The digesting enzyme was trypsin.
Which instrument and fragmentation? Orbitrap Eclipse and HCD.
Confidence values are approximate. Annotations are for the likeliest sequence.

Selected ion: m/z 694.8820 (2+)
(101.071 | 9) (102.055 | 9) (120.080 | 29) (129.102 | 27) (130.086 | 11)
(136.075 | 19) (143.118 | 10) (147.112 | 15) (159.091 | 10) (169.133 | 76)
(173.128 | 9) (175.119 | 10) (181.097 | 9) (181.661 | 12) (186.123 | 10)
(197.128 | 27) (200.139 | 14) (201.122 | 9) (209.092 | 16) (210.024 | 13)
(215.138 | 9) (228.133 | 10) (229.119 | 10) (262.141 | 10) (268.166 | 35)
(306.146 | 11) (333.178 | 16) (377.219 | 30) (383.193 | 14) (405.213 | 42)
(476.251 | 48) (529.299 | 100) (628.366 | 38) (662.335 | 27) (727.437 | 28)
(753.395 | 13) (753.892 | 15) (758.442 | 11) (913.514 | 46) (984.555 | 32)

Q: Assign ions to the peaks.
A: 101.071 Imm-Q | 129.102 y1-H2O | 130.086 y1-NH3 | 147.112 y1 | 159.091 Imm-W | 169.133 PV-CO internal | 181.097 a2 | 197.128 PV internal | 209.092 b2 | 262.141 y2 | 268.166 PVA internal | 306.146 b3 | 333.178 y3 | 377.219 a4 | 383.193 PVAD internal | 405.213 b4 | 476.251 b5 | 529.299 y5 | 628.366 y6 | 662.335 b6 | 727.437 y7 | 913.514 y8 | 984.555 y9

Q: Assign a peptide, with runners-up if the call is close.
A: (-17.03)-QPPVAWVVPVADK (confidence 0.99)

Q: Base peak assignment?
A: The ion at m/z 529.299 is y5, corresponding to the last 5 residues (PVADK), charge 1+.

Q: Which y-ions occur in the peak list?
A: y1, y2, y3, y5, y6, y7, y8 and y9.